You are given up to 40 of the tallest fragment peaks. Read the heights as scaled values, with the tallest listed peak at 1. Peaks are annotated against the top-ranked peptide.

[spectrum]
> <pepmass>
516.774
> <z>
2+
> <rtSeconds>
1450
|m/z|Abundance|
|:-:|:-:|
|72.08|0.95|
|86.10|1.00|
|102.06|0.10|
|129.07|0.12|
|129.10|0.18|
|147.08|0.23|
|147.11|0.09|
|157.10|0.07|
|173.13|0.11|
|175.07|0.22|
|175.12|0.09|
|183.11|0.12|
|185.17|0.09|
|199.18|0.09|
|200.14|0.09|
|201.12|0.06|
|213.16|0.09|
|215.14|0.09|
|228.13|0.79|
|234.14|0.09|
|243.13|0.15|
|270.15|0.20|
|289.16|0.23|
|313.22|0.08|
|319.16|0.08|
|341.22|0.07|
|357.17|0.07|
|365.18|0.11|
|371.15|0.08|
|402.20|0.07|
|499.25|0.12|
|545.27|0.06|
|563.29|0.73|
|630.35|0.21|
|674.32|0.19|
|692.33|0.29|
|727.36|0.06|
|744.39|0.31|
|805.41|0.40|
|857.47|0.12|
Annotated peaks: 72.08 immonium V, 86.10 immonium L/I, 102.06 immonium E, 129.07 b2+, 129.10 y1-H2O+, 147.11 y1+, 157.10 int(GV), 185.17 int(VL-CO), 200.14 a3+, 213.16 int(VL), 215.14 int(LE-CO), 228.13 b3+, 234.14 y2+, 243.13 int(LE), 313.22 a4+, 341.22 b4+, 365.18 y3+, 545.27 y5-H2O+, 563.29 y5+, 674.32 y6-H2O+, 692.33 y6+, 805.41 y7+
Call: AGVLEPTMSK [secure]
Formula: C44H77N11O15S
Theoretical neutral mass: 1031.5321 Da
Intensity explained: 70%
Cleavages seen: 7 of 9
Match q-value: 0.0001
From protein: T-complex protein 1 subunit alpha (PSYICH_LOCUS13950, A0A9P0D6S4)
Species: Psylliodes chrysocephalus
Observed mass: 1031.533 Da

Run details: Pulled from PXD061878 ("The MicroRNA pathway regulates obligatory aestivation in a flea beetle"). organism=Psylliodes chrysocephalus. Sample conditions: material: whole body, adult females (pool of 4). Cleavage enzyme: trypsin. For these measurements the instrument was Q Exactive and fragmentation was done by HCD.